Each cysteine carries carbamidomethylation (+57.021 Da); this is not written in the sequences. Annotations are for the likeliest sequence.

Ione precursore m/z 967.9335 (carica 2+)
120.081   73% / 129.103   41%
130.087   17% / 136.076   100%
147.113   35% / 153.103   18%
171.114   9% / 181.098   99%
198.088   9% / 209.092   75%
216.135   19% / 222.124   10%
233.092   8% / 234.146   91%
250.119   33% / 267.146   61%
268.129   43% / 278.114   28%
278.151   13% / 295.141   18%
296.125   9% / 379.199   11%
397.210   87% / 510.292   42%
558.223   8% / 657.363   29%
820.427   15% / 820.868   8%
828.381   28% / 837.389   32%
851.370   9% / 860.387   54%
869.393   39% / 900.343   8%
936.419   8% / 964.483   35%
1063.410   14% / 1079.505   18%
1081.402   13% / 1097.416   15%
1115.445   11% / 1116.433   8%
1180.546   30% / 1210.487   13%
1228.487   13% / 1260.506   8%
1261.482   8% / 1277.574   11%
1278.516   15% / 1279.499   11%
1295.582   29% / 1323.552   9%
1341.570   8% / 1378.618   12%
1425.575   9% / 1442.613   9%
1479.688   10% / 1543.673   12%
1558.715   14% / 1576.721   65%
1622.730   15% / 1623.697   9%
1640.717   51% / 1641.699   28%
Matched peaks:
ion	m/z
Imm-F	120.081
y1-H2O	129.103
y1-NH3	130.087
Imm-Y	136.076
y1	147.113
internal T[Dehydrated]P-CO	153.103
internal T[Dehydrated]P	181.098
b2	198.088
y2-H2O	216.135
y2	234.146
a3	267.146
b3-NH3	278.114
internal T[Dehydrated]PP	278.151
b3	295.141
y3-H2O	379.199
y3	397.210
y4	510.292
internal PPTM[Oxidation]D	558.223
y5	657.363
y6	820.427
y14²⁺	820.868
y15-CH4SO²⁺	837.389
y15-H2O²⁺	860.387
y15²⁺	869.393
y8	964.483
y9	1079.505
b11-H2O	1097.416
b11	1115.445
y10	1180.546
b12-H2O	1260.506
b12-NH3	1261.482
y11-H2O	1277.574
b12	1278.516
y11	1295.582
y12-CH4SO	1378.618
b13	1425.575
y12	1442.613
y13	1543.673
y14-CH4SO	1576.721
y14-H2O	1622.730
y14-NH3	1623.697
y14	1640.717
Possible sequences:
* NT[Dehydrated]PPTM[Oxidation]DTDGSYFLYSK 0.85
Elemental formula: C86H123N19O30S | Calculated mass: 1933.8404 Da | Mass error: +6.2 ppm | Share of listed intensity explained: 77% | Neutral mass: 1933.852 Da | Order not shown by the fragments: N1-T2, G10-S11

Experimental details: Sample species: Homo sapiens. Sample details: strain: A375; material: cell lysate; genotype: empty vector; extract: anti-Flag immunoprecipitation. Cleavage enzyme: trypsin. Run on LTQ Orbitrap, fragmented with HCD.